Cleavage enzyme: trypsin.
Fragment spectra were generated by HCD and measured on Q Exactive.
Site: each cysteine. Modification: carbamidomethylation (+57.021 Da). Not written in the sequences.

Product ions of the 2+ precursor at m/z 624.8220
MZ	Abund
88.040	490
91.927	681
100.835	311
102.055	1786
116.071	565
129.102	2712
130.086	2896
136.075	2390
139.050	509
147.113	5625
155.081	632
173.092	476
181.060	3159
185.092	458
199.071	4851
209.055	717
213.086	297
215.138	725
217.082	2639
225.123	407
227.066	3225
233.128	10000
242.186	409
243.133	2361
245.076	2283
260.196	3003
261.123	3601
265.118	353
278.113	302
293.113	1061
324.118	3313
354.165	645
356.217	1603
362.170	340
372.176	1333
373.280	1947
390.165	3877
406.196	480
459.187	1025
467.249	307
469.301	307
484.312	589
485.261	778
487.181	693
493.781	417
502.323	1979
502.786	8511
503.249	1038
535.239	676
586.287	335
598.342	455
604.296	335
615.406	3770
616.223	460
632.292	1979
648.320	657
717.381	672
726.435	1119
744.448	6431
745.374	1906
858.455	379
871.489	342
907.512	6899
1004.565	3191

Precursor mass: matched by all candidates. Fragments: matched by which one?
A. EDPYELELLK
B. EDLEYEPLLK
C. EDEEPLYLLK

A. b and y ions that find a matching peak: 10 for A, 6 for B and 6 for C.

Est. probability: 0.99
Assignments: y1 +K at 147.113; y2 +L at 260.196; y3 +L at 373.280; y4 +E at 502.323; y5 +L at 615.406; y6 +E at 744.448; y7 +Y at 907.512; y8 +P at 1004.565; y8^2+ at 502.786; b2 +ED at 245.076; y1-H2O at 129.102; y1-NH3 at 130.086; y2-H2O at 242.186; y4-H2O at 484.312; y6-H2O at 726.435; y8-H2O^2+ at 493.781; b2-H2O at 227.066; b3-H2O at 324.118; b4-H2O at 487.181; b5-H2O at 616.223; a1 at 102.055; a2 at 217.082; int(DP-CO) at 185.092; int(DP) at 213.086; int(EL-CO) at 215.138; int(EL-H2O) at 225.123; int(PY-CO) at 233.128; int(EL) at 243.133; int(PY) at 261.123; int(YE-CO) at 265.118; int(YE) at 293.113; int(ELE-H2O) at 354.165; int(LEL) at 356.217; int(ELE) at 372.176; int(PYE) at 390.165; int(YEL) at 406.196; int(LELL) at 469.301; int(ELEL) at 485.261; int(PYEL) at 503.249; int(YELE) at 535.239; int(PYELE) at 632.292; int(PYELEL) at 745.374; imm. D at 88.040; imm. Y at 136.075